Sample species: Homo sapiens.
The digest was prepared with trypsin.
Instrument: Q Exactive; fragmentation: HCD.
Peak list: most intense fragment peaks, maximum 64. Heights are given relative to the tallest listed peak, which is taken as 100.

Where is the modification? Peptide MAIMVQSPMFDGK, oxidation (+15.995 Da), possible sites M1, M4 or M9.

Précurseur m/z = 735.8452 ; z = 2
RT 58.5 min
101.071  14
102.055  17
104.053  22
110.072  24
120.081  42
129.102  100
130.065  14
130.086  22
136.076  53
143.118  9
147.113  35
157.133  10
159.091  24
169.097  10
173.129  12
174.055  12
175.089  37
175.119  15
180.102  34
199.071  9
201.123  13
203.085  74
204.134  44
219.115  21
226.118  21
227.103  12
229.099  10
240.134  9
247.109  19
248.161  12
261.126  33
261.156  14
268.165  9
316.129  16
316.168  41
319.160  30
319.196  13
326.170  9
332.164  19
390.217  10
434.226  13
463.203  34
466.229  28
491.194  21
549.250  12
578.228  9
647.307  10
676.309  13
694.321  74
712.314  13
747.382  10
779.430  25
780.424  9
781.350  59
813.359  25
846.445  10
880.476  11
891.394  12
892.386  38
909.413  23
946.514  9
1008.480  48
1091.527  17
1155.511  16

The peptide is MAIM[Oxidation]VQSPMFDGK; the site is M4. A modification at M4 accounts for b2 at 203.085, b3 at 316.168 and y10 at 1155.511, whereas one at M1 does not. Checked against y6 at 694.321, y7 at 781.350 and y9 at 1008.480: M4 fits, no fit for M9.

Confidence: 99%
Labelled peaks:
m/z 101.071: immonium Q
m/z 104.053: immonium M
m/z 120.081: immonium F
m/z 129.102: y1-18
m/z 130.086: y1-17
m/z 147.113: y1
m/z 175.089: a2
m/z 203.085: b2
m/z 204.134: y2
m/z 219.115: int. M[Oxidation]V-28
m/z 229.099: int. PM
m/z 247.109: int. M[Oxidation]V
m/z 261.126: int. IM[Oxidation]
m/z 316.129: int. SPM
m/z 316.168: b3
m/z 319.160: y3
m/z 332.164: int. AIM[Oxidation]
m/z 463.203: b4
m/z 466.229: y4
m/z 491.194: int. PMFD
m/z 676.309: y6-18
m/z 694.321: y6
m/z 781.350: y7
m/z 891.394: y8-18
m/z 892.386: y8-17
m/z 909.413: y8
m/z 1008.480: y9
m/z 1155.511: y10